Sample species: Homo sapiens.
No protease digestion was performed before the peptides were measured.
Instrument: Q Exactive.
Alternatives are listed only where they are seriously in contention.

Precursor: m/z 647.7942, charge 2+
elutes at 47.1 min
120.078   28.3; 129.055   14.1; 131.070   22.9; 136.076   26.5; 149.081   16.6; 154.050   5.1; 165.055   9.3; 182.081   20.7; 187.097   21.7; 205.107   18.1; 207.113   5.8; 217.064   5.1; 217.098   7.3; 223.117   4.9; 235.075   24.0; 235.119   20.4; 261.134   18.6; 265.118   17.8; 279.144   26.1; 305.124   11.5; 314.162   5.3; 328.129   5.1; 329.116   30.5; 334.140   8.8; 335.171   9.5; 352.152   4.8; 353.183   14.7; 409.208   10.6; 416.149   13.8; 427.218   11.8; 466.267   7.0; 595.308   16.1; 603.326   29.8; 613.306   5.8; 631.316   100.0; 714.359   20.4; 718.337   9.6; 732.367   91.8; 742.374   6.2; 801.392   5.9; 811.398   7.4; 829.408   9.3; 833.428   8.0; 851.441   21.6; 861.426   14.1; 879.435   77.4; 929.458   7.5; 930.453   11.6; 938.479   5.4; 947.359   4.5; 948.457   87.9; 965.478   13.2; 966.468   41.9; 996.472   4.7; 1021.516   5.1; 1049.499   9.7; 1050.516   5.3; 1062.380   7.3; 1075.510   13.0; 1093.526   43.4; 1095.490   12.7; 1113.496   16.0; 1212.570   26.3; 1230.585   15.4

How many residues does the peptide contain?
Its length is 11 residues.

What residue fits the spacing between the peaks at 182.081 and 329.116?
The match is methionine (M) with oxidation: gap 147.035, residue mass 147.035.

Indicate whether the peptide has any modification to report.
Yes. To be listed: oxidation on M10.

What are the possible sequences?
HPPTGLEFSM(ox)Y [99%]

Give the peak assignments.
732.367 = b7, 948.457 = b9-H2O, 879.435 = b8, 1093.526 = y10-CH4SO, 966.468 = b9, 329.116 = y2, 603.326 = b6, 136.076 = Imm-Y, 235.075 = int(SM(ox)), 851.441 = a8, 182.081 = y1, 235.119 = b2, 714.359 = b7-H2O, 265.118 = y2-CH4SO, 595.308 = int(PPTGLE), 1113.496 = b10, 353.183 = int(PPTG), 861.426 = b8-H2O, 416.149 = y3, 1095.490 = b10-H2O, 1049.499 = b10-CH4SO, 466.267 = int(PPTGL), 938.479 = a9, 314.162 = b3-H2O, 217.064 = int(SM(ox)-H2O), 352.152 = y3-CH4SO, 996.472 = y9-CH4SO

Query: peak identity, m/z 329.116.
The ion at m/z 329.116 is y2, corresponding to the last 2 residues (MY), charge 1+.